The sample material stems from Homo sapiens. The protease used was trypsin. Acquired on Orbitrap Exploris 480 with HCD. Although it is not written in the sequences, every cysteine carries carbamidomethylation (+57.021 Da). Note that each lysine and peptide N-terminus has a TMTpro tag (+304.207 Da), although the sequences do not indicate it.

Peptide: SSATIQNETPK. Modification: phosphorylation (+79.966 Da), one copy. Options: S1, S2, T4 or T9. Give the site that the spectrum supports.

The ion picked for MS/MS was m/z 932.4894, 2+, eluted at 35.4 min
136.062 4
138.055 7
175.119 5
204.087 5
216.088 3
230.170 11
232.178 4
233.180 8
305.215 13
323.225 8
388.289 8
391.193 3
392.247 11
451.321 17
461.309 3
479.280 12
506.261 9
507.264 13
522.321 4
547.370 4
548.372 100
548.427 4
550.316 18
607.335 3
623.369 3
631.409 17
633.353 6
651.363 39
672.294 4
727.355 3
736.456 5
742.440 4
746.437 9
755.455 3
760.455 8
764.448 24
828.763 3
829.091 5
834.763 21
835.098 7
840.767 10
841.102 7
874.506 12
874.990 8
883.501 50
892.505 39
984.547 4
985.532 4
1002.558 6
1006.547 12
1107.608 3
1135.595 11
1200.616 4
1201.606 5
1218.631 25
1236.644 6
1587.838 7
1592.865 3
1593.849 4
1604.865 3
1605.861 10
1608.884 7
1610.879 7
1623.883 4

Judged by b4 at 651.363, b5 at 764.448 and b7 at 1006.547, the fit is to T9 and not to T4. The evidence from b3 at 550.316, b4 at 651.363 and b5 at 764.448 fits T9 and not S2. A fit to b3 at 550.316, b4 at 651.363 and b5 at 764.448 is obtained with T9 and not with S1. The site of modification is T9; the peptide is SSATIQNET[Phospho]PK.

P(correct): 99%
Matched peaks:
451.321 → y1
548.372 → y2
392.247 → b1
479.280 → b2
550.316 → b3
651.363 → b4
764.448 → b5
892.505 → b6
1006.547 → b7
1135.595 → b8
631.409 → y3-H3PO4
760.455 → y4-H3PO4
1002.558 → y6-H3PO4
633.353 → b4-H2O
746.437 → b5-H2O
1218.631 → b9-H3PO4
522.321 → a3
623.369 → a4
736.456 → a5
883.501 → p-H3PO4^2+
305.215 → cleaved tag